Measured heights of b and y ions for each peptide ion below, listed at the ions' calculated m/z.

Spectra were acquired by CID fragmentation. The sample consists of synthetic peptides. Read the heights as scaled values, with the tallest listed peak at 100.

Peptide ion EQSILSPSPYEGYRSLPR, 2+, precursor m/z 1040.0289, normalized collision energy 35
345.140 1 "b3";
385.256 2 "y3";
458.225 1 "b4";
472.288 8 "y4";
570.793 1 "y9^2+";
571.309 1 "b5";
619.320 5 "y10^2+";
628.389 2 "y5";
658.341 1 "b6";
662.836 2 "y11^2+";
711.362 19 "y12^2+";
754.878 19 "y13^2+";
791.452 2 "y6";
804.389 1 "b14^2+";
811.420 9 "y14^2+";
842.425 1 "b8";
848.474 47 "y7";
867.962 11 "y15^2+";
904.447 1 "b16^2+";
911.478 16 "y16^2+";
939.478 4 "b9";
975.508 100 "y17^2+";
977.516 5 "y8";
1102.542 2 "b10";
1140.580 2 "y9";
1231.584 6 "b11";
1237.632 10 "y10";
1288.606 1 "b12";
1324.664 3 "y11";
1421.717 14 "y12";
1451.669 1 "b13";
1508.749 7 "y13";
1607.770 8 "b14";
1621.833 4 "y14";
1694.802 4 "b15";
1734.917 1 "y15";
1807.886 12 "b16";
1821.949 1 "y16";
1904.939 7 "b17"

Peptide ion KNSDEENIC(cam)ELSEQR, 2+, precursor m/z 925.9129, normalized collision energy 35
303.178 42 "y2";
330.177 3 "b3";
409.170 1 "b7^2+";
432.220 16 "y3";
445.204 37 "b4";
461.208 2 "y7^2+";
465.712 1 "b8^2+";
517.750 1 "y8^2+";
519.252 79 "y4";
574.247 11 "b5";
610.248 1 "b10^2+";
632.336 100 "y5";
639.293 1 "y10^2+";
703.289 24 "b6";
710.306 1 "b12^2+";
761.328 59 "y12^2+";
761.379 59 "y6";
774.828 3 "b13^2+";
817.332 18 "b7";
861.865 25 "y14^2+";
921.409 18 "y7";
930.416 4 "b8";
1034.494 66 "y8";
1090.447 16 "b9";
1148.536 93 "y9";
1219.490 29 "b10";
1277.579 69 "y10";
1332.574 39 "b11";
1406.622 96 "y11";
1419.606 9 "b12";
1521.649 18 "y12";
1548.648 25 "b13";
1608.681 45 "y13";
1676.707 10 "b14";
1722.724 35 "y14"

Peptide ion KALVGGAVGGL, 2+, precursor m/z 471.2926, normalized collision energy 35
132.102 1 "y1";
189.123 17 "y2";
200.139 3 "b2";
235.160 1 "b5^2+";
246.145 37 "y3";
263.671 1 "b6^2+";
299.190 5 "b7^2+";
313.223 15 "b3";
345.213 25 "y4";
348.724 1 "b8^2+";
377.235 2 "b9^2+";
405.745 10 "b10^2+";
412.292 78 "b4";
416.250 5 "y5";
469.313 1 "b5";
526.335 5 "b6";
530.293 62 "y7";
597.372 30 "b7";
629.362 28 "y8";
696.440 100 "b8";
742.446 3 "y9";
753.462 34 "b9";
810.483 36 "b10";
813.483 1 "y10"

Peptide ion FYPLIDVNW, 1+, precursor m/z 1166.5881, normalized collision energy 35
408.192 2 "b3";
521.276 9 "b4";
533.235 2 "y4";
634.360 18 "b5";
646.320 7 "y5";
749.387 9 "b6";
759.404 4 "y6";
848.455 63 "b7";
856.456 100 "y7";
962.498 30 "b8";
1019.520 2 "y8"

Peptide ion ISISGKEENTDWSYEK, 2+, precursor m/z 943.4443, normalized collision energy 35
276.155 2 "y2";
314.207 1 "b3";
401.239 2 "b4";
439.219 13 "y3";
458.261 2 "b5";
479.746 1 "b9^2+";
521.727 2 "y8^2+";
526.251 28 "y4";
530.269 1 "b10^2+";
586.249 8 "y9^2+";
586.356 8 "b6";
712.330 100 "y5";
714.818 10 "y11^2+";
715.398 17 "b7";
724.339 3 "b13^2+";
743.328 18 "y12^2+";
786.844 57 "y13^2+";
827.357 19 "y6";
843.386 65 "y14^2+";
844.441 25 "b8";
870.392 8 "b15^2+";
886.902 40 "y15^2+";
928.405 26 "y7";
958.484 8 "b9";
1042.448 33 "y8";
1059.532 9 "b10";
1171.490 28 "y9";
1174.559 74 "b11";
1300.533 63 "y10";
1360.638 19 "b12";
1428.628 10 "y11";
1447.670 8 "b13";
1485.649 13 "y12";
1572.681 15 "y13";
1610.733 9 "b14";
1685.765 1 "y14";
1739.776 12 "b15"

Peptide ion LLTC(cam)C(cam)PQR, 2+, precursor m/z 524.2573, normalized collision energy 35
175.119 4 "y1";
227.175 21 "b2";
280.634 1 "y4^2+";
303.178 1 "y2";
328.223 9 "b3";
360.649 3 "y5^2+";
400.230 18 "y3";
411.173 89 "y6^2+";
467.715 15 "y7^2+";
488.254 8 "b4";
560.261 23 "y4";
648.284 7 "b5";
720.292 28 "y5";
745.337 1 "b6";
821.339 100 "y6";
873.396 6 "b7";
934.423 2 "y7"

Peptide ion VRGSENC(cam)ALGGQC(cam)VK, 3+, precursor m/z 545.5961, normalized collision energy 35
157.103 1 "b3^2+";
200.619 1 "b4^2+";
246.181 1 "y2";
256.177 1 "b2";
265.140 1 "b5^2+";
267.639 1 "y4^2+";
296.150 1 "y5^2+";
313.198 1 "b3";
322.162 1 "b6^2+";
324.660 2 "y6^2+";
381.202 14 "y7^2+";
400.230 1 "b4";
402.177 8 "b7^2+";
406.212 3 "y3";
416.721 5 "y8^2+";
437.695 38 "b8^2+";
494.237 70 "b9^2+";
496.736 4 "y9^2+";
522.748 27 "b10^2+";
529.273 2 "b5";
534.270 7 "y4";
553.758 1 "y10^2+";
591.292 21 "y5";
615.288 4 "b12^2+";
618.279 1 "y11^2+";
643.316 2 "b6";
648.313 100 "y6";
661.795 1 "y12^2+";
690.306 1 "y13^2+";
695.304 4 "b13^2+";
744.838 46 "b14^2+";
761.397 34 "y7";
768.356 1 "y14^2+";
803.346 3 "b7";
832.435 6 "y8";
874.384 14 "b8";
987.468 1 "b9";
992.465 1 "y9";
1044.489 1 "b10";
1101.511 1 "b11"

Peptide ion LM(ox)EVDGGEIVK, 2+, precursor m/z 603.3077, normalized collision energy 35
246.181 6 "y2";
261.127 23 "b2";
273.168 1 "y5^2+";
359.193 8 "y7^2+";
359.265 8 "y3";
390.169 18 "b3";
473.248 10 "y9^2+";
488.308 17 "y4";
489.238 34 "b4";
545.329 19 "y5";
546.766 43 "y10^2+";
661.286 7 "b6";
717.378 47 "y7";
718.308 13 "b7";
816.446 34 "y8";
847.350 7 "b8";
945.489 100 "y9";
960.434 10 "b9";
1059.503 37 "b10";
1092.524 2 "y10"

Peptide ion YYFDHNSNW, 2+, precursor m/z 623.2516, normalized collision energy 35
205.097 25 "y1";
319.140 14 "y2";
327.134 29 "b2";
329.141 2 "y5^2+";
406.172 7 "y3";
460.188 3 "y7^2+";
464.185 7 "b7^2+";
474.202 9 "b3";
521.207 57 "b8^2+";
541.720 19 "y8^2+";
589.229 21 "b4";
657.274 10 "y5";
726.288 18 "b5";
772.301 19 "y6";
840.331 13 "b6";
919.369 76 "y7";
927.363 23 "b7";
1041.406 100 "b8";
1082.433 4 "y8"

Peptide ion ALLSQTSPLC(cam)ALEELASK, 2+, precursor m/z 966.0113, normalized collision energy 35
298.213 2 "b3";
305.182 4 "y3";
385.245 3 "b4";
418.266 4 "y4";
513.303 4 "b5";
547.309 6 "y5";
614.351 10 "b6";
615.824 2 "y11^2+";
659.340 1 "y12^2+";
676.351 9 "y6";
701.383 8 "b7";
709.863 1 "y13^2+";
773.893 3 "y14^2+";
789.435 6 "y7";
798.436 1 "b8";
817.409 17 "y15^2+";
860.472 7 "y8";
873.951 17 "y16^2+";
911.520 3 "b9";
930.493 2 "y17^2+";
1020.503 12 "y9";
1071.550 2 "b10";
1133.587 2 "y10";
1142.587 3 "b11";
1230.640 100 "y11";
1255.672 4 "b12";
1317.672 68 "y12";
1384.714 4 "b13";
1418.720 40 "y13";
1513.757 4 "b14";
1546.778 7 "y14";
1626.841 6 "b15";
1633.810 7 "y15";
1697.878 4 "b16";
1746.894 1 "y16";
1784.910 2 "b17"

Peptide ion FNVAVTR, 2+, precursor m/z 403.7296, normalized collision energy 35
175.119 3 "y1";
223.640 1 "y4^2+";
262.119 77 "b2";
273.174 3 "y5^2+";
276.167 18 "y2";
330.195 1 "y6^2+";
361.187 53 "b3";
375.235 42 "y3";
432.224 11 "b4";
446.272 100 "y4";
531.293 6 "b5";
545.341 88 "y5";
632.340 1 "b6";
659.383 7 "y6"

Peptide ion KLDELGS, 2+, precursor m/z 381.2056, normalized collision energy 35
163.071 29 "y2";
242.186 13 "b2";
243.632 3 "b4^2+";
276.155 17 "y3";
300.174 2 "b5^2+";
328.684 8 "b6^2+";
357.213 16 "b3";
405.198 9 "y4";
486.256 27 "b4";
520.225 17 "y5";
599.340 100 "b5";
633.309 1 "y6";
656.361 86 "b6"

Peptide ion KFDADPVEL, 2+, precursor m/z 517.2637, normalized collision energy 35
231.621 1 "b4^2+";
261.145 23 "y2";
276.171 1 "b2";
289.134 1 "b5^2+";
337.661 4 "b6^2+";
360.213 1 "y3";
387.195 12 "b7^2+";
391.198 2 "b3";
451.716 82 "b8^2+";
457.266 23 "y4";
462.235 8 "b4";
572.293 5 "y5";
577.262 30 "b5";
643.330 1 "y6";
674.314 6 "b6";
758.357 1 "y7";
773.383 100 "b7";
902.425 99 "b8";
905.425 1 "y8"

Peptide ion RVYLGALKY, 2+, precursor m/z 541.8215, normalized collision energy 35
182.081 2 "y1";
256.177 1 "b2";
276.163 1 "y5^2+";
295.176 1 "b5^2+";
310.176 10 "y2";
330.695 1 "b6^2+";
387.237 1 "b7^2+";
419.240 2 "b3";
423.260 2 "y3";
451.285 1 "b8^2+";
494.297 1 "y4";
532.324 9 "b4";
551.319 1 "y5";
589.346 3 "b5";
660.383 23 "b6";
664.403 1 "y6";
773.467 100 "b7";
827.466 1 "y7";
901.562 9 "b8";
926.535 1 "y8"